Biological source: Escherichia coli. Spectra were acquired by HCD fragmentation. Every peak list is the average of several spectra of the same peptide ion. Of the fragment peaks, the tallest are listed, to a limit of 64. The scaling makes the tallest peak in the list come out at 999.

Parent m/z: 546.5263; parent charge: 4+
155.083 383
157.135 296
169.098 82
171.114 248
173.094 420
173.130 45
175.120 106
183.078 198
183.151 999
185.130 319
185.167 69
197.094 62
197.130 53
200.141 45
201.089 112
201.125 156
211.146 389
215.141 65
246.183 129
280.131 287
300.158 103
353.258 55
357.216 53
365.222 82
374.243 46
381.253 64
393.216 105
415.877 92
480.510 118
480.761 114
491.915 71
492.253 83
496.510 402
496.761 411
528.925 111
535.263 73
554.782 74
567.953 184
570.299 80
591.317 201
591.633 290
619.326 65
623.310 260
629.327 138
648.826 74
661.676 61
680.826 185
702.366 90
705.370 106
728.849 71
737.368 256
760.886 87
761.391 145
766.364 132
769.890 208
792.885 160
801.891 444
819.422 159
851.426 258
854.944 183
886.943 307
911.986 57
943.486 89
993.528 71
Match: EAPLAVELDHDKVM(ox)NMQVK
Assignment confidence: good
Molecular formula: C93H155N25O31S2 | Calculated monoisotopic mass: 2182.0762 Da
Fragment assignments: int. PL-CO (183.151), y13++ (801.891), a2 (173.094), y17++++ isotope (496.761), y17++++ (496.510), int. PL (211.146), int. LA (185.130), y15++ (886.943), int. LA-CO (157.135), y15+++ (591.633), b3-H2O (280.131), y10++ (623.310), y14++ (851.426), y12++ (737.368), int. AV (171.114), y13-CH4SO++ (769.890), y10-CH4SO++ (591.317), b2-H2O (183.078), y11++ (680.826), y14+++ (567.953), y15-CH4SO++ (854.944), y13-H2O++ (792.885), y14-CH4SO++ (819.422), y16+++ (629.327), y6 (766.364), y2 (246.183), b2 (201.089), y12-CH4SO++ (705.370), b4-H2O (393.216), int. AVE (300.158), y10+++ (415.877), y6-CH4SO (702.366), y16++ (943.486), y12+++ isotope (492.253), int. AP (169.098), y11-CH4SO++ (648.826), y9++ (554.782), y12+++ (491.915), y12-NH3++ (728.849), y8 (993.528), y5 (619.326), int. PLAV (381.253), y17+++ (661.676), y3-NH3 (357.216), y3 (374.243)